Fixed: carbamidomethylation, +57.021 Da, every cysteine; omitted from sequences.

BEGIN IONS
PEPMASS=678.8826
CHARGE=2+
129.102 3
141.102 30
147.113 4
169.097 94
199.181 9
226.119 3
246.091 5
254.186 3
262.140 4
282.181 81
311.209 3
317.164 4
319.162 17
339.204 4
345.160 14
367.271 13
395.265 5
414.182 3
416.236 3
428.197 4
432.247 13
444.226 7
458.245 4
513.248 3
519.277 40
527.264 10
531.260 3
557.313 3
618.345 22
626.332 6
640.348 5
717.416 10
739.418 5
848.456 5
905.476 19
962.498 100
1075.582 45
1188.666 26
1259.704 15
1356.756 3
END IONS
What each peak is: [(147.113, "y(1) +K"), (262.140, "y(2) +D"), (319.162, "y(3) +G"), (432.247, "y(4) +I"), (519.277, "y(5) +S"), (618.345, "y(6) +V"), (717.416, "y(7) +V"), (848.456, "y(8) +M"), (905.476, "y(9) +G"), (962.498, "y(10) +G"), (1075.582, "y(11) +I"), (1188.666, "y(12) +L"), (1259.704, "y(13) +A"), (169.097, "b(2) +PA"), (282.181, "b(3) +L"), (395.265, "b(4) +I"), (640.348, "b(7) +GGM"), (739.418, "b(8) +V"), (129.102, "y(1)-H2O"), (141.102, "a(2)"), (254.186, "a(3)"), (367.271, "a(4)"), (1356.756, "parent"), (246.091, "int. GGM"), (345.160, "int. GGMV")]
Candidate peptides:
1. PALIGGMVVSIGDK [0.99]
Elemental formula: C60H105N15O18S; Calculated monoisotopic mass: 1355.7483 Da; Explained intensity: 89%; Backbone bonds with an ion: 13 of 13; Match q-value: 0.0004; Taxon: Trichoplusia ni; Specificity: one end was not made by the enzyme; Order taken from the database: none

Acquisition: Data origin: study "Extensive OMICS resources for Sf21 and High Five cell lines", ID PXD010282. Species in the dataset: Spodoptera frugiperda and Trichoplusia ni. Recorded for this sample: strain: High Five; material: cells; extract: tryptic peptides, high pH reversed-phase prefractionated; method: MaxQuant Andromeda peak list, HCD FTMS. The protein sample was treated with trypsin for digestion. The software merged each recognised isotope cluster into one peak at charge 1.